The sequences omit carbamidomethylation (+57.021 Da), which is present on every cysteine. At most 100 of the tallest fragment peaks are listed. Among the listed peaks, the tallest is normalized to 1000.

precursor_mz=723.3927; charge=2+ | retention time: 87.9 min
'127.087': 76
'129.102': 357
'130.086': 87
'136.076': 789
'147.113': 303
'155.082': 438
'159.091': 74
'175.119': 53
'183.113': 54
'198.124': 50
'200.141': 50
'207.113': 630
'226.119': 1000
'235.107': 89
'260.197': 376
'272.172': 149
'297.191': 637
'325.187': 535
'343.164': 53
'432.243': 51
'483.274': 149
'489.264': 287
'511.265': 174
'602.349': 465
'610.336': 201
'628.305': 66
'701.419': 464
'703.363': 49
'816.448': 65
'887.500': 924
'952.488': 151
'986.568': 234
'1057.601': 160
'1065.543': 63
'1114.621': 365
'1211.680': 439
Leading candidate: AYPGAVWVLGGDLK, 99%
Formula: C69H104N16O18; Mass error: -0.4 ppm; Backbone bonds with an ion: 11 of 13; Stretches of unproven order: A1-Y2, G11-D12
Fragment annotation: [(127.09, "internal PG-CO"), (129.10, "y1-H2O"), (130.09, "y1-NH3"), (136.08, "imm Y"), (147.11, "y1"), (155.08, "internal PG"), (159.09, "imm W"), (207.11, "a2"), (226.12, "internal PGA"), (235.11, "b2"), (260.20, "y2"), (325.19, "internal PGAV"), (432.24, "y4"), (489.26, "y5"), (511.27, "internal PGAVW"), (602.35, "y6"), (610.34, "internal PGAVWV"), (701.42, "y7"), (887.50, "y8"), (986.57, "y9"), (1057.60, "y10"), (1114.62, "y11"), (1211.68, "y12")]

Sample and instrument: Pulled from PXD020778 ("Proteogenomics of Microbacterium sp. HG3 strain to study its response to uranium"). Organism: Microbacterium sp. Conditions of this sample: strain: HG3. The sample was digested using trypsin. For these measurements the instrument was Q Exactive HF.